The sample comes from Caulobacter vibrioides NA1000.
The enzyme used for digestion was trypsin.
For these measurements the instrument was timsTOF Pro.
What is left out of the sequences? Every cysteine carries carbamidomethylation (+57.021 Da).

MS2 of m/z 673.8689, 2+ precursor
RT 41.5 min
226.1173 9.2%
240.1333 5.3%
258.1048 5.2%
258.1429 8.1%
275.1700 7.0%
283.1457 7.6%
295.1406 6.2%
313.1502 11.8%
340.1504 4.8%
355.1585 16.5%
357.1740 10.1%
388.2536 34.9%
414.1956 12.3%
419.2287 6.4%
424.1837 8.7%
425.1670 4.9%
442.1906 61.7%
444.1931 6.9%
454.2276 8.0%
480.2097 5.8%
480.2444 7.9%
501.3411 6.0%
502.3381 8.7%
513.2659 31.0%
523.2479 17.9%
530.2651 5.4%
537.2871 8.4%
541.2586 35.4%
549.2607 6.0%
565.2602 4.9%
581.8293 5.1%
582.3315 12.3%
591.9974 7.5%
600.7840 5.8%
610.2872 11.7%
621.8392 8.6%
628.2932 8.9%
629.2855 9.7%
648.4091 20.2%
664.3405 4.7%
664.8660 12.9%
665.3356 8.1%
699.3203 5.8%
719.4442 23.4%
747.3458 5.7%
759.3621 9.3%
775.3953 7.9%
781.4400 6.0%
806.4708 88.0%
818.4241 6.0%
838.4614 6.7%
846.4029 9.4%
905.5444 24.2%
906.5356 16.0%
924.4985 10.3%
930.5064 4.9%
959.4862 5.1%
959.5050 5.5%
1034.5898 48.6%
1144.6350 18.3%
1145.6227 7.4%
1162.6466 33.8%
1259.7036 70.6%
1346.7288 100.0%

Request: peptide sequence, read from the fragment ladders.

The uncharged mass of the precursor at m/z 673.8689 (2+) is 1345.723 Da.

Take water plus a proton (19.018) as the start and read the y series from the C-terminus:
y2 275.1700: +256.1522 = a gap, perhaps K + Q
y3 388.2536: +113.0836 = L/I
y4 501.3411: +113.0875 = L/I
y5 648.4091: +147.0680 = F
y6 719.4442: +71.0351 = A
y7 806.4708: +87.0266 = S
y8 905.5444: +99.0736 = V
y9 1034.5898: +129.0454 = E
y10 1162.6466: +128.0568 = Q
y11 1259.7036: +97.0570 = P
Final y -> MH+: 87.03 = S

Reading from the N-terminal end, the b series starts at a proton (1.007):
b? 313.1502: +312.1429 = a stretch that the mass alone does not identify
b? 442.1906: +129.0404 = E
b? 541.2586: +99.0680 = V
b? 628.2932: +87.0346 = S
b? 699.3203: +71.0271 = A
b? 846.4029: +147.0826 = F
b? 959.4862: +113.0833 = L/I
Delta mass, final b ion to full peptide (MH+ minus water): 369.23 = a stretch that the mass alone does not identify

From these steps alone: SPQEVSAFLL(256.1522 Da). Mass does not tell L from I, so L stands for either.

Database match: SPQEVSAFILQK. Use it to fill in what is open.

256.1522 Da is QK, whose residues add up to 256.154.
The whole peptide comes to 1345.724 Da, against 1345.723 measured.

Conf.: 99%
Labelled peaks: PQ internal (226.12), y2-NH3 (258.14), y2 (275.17), b3-H2O (295.14), b3 (313.15), PQE internal (355.16), QEV internal (357.17), y3 (388.25), a4 (414.20), SAFI internal (419.23), b4-H2O (424.18), b4-NH3 (425.17), b4 (442.19), PQEV internal (454.23), y4 (501.34), a5 (513.27), b5-H2O (523.25), b5 (541.26), y10^2 (581.83), b6-H2O (610.29), y11-NH3^2 (621.84), b6 (628.29), y5 (648.41), precursor-H2O^2 (664.87), b7 (699.32), y6 (719.44), y7 (806.47), b8 (846.40), y8 (905.54), b9 (959.49), y9 (1034.59), y10-H2O (1144.64), y10-NH3 (1145.62), y10 (1162.65), y11 (1259.70), precursor (1346.73)